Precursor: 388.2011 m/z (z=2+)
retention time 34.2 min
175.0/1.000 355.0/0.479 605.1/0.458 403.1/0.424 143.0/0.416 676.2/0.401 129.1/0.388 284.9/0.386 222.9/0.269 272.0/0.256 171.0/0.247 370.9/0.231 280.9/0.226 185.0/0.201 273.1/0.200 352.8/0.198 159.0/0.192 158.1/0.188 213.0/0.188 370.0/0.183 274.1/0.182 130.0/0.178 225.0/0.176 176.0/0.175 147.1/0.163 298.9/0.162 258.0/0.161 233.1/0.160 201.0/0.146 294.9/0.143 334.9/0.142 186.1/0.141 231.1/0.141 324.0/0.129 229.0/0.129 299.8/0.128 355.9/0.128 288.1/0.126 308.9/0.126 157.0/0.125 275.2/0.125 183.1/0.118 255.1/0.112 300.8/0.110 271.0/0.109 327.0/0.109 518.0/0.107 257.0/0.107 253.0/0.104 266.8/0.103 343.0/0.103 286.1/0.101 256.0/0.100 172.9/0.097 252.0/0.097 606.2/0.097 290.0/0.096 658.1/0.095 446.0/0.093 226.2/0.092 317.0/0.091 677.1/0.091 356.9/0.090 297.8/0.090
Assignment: VASDLDR [firm, 99%]
PTMs: none; Calculated mass: 774.3872 Da; Precursor error: +0.6 ppm; Protein: Periplakin (PPL, O60437); Organism: Homo sapiens; Precursor neutral mass: 774.388 Da; Order taken from the database: none
Peak labels: a2+ (143.0), y1-H2O+ (157.0), b2+ (171.0), y1+ (175.0), b3+ (258.0), y2-H2O+ (272.0), y2+ (290.0), b4-H2O+ (355.0), b4-H2O+ M+1 (355.9), y3+ (403.1), y5+ (605.1), y5+ M+1 (606.2), y6+ (676.2), y6+ M+1 (677.1)

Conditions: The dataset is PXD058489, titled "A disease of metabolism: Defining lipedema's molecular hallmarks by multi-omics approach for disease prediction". The sample originates from Homo sapiens. Sample conditions: run type: fraction series; material: subcutaneous adipose tissue; fraction: gel slice 1. The proteins had been digested by trypsin. Instrument used: Orbitrap Fusion Lumos. MS2 resolution: low (0.5 m/z tolerance).